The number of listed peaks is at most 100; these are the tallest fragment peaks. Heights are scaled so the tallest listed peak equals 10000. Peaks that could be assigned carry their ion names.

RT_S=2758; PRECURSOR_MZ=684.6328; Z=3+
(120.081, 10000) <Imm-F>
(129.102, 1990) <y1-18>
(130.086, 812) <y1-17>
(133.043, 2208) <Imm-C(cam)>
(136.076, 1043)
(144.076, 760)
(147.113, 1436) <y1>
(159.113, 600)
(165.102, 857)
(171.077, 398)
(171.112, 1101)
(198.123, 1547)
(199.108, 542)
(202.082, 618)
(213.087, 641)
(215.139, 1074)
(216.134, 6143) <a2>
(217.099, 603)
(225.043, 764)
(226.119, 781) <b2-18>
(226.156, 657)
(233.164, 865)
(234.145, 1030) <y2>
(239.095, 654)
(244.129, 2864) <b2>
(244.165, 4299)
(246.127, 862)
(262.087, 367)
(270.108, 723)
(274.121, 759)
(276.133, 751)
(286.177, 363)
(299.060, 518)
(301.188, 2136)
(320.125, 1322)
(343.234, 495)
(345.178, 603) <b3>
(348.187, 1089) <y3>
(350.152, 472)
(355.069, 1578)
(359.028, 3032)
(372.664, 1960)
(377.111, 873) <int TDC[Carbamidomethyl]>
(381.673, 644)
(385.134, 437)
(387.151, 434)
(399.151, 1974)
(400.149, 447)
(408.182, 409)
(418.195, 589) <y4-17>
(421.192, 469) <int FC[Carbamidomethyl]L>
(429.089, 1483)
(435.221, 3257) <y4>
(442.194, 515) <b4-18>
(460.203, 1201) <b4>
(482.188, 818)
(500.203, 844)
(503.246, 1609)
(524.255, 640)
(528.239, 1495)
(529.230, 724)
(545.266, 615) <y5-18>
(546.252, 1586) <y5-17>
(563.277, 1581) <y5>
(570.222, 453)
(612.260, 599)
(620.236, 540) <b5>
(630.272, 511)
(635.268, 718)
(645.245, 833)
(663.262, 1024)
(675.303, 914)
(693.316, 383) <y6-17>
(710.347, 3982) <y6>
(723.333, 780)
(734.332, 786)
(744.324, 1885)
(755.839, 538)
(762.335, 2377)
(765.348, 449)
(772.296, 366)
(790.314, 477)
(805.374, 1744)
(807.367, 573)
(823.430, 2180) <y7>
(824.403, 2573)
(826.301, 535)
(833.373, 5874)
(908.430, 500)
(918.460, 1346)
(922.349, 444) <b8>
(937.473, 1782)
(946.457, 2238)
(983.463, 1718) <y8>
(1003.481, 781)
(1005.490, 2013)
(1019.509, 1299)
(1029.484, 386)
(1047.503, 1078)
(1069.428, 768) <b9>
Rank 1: [Carbamidomethyl]-SVTDC[Carbamidomethyl]TSNFC[Carbamidomethyl]LFQSNSK - 75%

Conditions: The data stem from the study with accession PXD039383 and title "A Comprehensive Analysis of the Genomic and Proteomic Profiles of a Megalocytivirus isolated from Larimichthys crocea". Source organism: Megalocytivirus sp. Genome sequencing and label-free proteomics of a megalocytivirus strain isolated from large yellow croaker, aimed at cataloguing the viral proteins. One run analyses the supernatant of virus-infected MFF-1 cells and one analyses sucrose-gradient purified virions. Experimental condition: strain: FD201807; material: supernatant of virus-infected cells; genome: OQ475017. The digestion used trypsin. Fragmentation was carried out by HCD, with Q Exactive HF as the instrument.